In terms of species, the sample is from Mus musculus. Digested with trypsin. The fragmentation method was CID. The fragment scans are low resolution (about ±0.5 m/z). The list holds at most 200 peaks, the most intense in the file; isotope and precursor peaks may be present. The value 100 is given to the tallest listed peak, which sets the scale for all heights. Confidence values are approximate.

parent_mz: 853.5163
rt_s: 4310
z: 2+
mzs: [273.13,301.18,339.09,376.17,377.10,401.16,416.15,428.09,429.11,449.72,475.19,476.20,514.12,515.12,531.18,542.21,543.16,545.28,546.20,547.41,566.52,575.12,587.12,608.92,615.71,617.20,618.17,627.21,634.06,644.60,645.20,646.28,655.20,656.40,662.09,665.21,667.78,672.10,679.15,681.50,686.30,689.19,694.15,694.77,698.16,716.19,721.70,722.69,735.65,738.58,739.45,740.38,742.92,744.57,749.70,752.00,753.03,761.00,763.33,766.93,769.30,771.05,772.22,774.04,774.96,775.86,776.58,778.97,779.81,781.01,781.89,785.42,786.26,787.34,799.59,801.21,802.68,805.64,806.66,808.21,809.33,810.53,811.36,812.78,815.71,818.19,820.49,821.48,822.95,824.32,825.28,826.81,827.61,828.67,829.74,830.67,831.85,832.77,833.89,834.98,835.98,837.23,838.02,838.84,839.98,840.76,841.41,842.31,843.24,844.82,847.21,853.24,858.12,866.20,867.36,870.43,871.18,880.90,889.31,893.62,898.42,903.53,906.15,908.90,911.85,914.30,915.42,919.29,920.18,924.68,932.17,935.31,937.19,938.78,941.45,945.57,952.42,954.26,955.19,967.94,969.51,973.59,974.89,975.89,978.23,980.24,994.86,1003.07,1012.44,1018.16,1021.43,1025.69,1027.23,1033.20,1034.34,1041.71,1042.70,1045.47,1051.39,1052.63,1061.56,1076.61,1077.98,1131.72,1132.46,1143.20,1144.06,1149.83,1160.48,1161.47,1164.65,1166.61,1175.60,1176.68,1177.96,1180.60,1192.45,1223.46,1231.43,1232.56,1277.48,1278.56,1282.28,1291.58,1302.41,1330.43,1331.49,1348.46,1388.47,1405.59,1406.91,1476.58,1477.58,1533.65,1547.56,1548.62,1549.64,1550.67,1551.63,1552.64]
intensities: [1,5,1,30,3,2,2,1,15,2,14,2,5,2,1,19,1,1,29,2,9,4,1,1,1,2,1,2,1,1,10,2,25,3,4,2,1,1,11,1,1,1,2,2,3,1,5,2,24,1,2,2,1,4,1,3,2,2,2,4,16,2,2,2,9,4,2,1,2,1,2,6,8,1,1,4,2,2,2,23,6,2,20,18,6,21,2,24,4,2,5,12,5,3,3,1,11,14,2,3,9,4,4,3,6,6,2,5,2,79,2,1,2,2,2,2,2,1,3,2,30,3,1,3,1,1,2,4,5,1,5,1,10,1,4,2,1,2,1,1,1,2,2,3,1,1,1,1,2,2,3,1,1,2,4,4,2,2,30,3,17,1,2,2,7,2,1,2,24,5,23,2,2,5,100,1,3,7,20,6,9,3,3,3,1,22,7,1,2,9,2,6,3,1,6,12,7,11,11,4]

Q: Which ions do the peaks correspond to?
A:
mz,ion
376.17,y1 +K(tmt)
475.19,y2 +V
546.20,y3 +A
645.20,y4 +V
808.21,y5 +Y
937.19,y6 +E
1051.39,y7 +N
1164.65,y8 +L
1277.48,y9 +L
1405.59,y10 +Q
301.18,b1 +(tmt)-A
429.11,b2 +Q
542.21,b3 +L
655.20,b4 +L
769.30,b5 +N
898.42,b6 +E
1061.56,b7 +Y
1160.48,b8 +V
1231.43,b9 +A
1330.43,b10 +V
514.12,a3
844.82,precursor-H2O(2+)
377.10,y1 iso1
476.20,y2 iso1
543.16,b3 iso1
646.28,y4 iso1
656.40,b4 iso1
809.33,y5 iso1
1161.47,b8 iso1
1232.56,b9 iso1
1278.56,y9 iso1
1331.49,b10 iso1

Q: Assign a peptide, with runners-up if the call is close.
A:
1) (tmt)-AQLLNEYVAVK(tmt) [secure, 99%]

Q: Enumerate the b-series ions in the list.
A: b1, b2, b3, b4, b5, b6, b7, b8, b9 and b10.

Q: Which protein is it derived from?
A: Activin receptor type-2A (Acvr2a, P27038), residues 209 to 219.

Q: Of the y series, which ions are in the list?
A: y1, y2, y3, y4, y5, y6, y7, y8, y9 and y10.

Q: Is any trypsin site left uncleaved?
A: There are none.